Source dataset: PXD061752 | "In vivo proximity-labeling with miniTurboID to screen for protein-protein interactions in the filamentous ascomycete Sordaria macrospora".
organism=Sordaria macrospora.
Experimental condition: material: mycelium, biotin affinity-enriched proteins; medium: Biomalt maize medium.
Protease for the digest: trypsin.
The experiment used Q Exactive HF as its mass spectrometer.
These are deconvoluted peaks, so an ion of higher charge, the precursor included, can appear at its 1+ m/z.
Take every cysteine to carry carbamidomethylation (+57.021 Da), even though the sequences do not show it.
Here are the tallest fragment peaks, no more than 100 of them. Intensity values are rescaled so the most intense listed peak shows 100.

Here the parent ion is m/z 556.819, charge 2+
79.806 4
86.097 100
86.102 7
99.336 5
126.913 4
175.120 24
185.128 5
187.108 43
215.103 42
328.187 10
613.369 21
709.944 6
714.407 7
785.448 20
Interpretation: DVIATPLLDR (99%)
Chemical formula: C49H85N13O16; Explained intensity: 91%; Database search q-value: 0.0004; Source protein: Trehalose-6-phosphate phosphatase (SMACR_07606, A0A8S9A197); Position in protein: 699-708; Organism: Sordaria macrospora; Neutral mass: 1111.623 Da; Order taken from the database: D1-V2, P6-D9
Fragment ions: L/I immonium at 86.097; a2 at 187.108; b2 at 215.103; y1 at 175.120; y5 at 613.369; y7 at 785.448; b3 at 328.187; y6 at 714.407; internal-IA at 185.128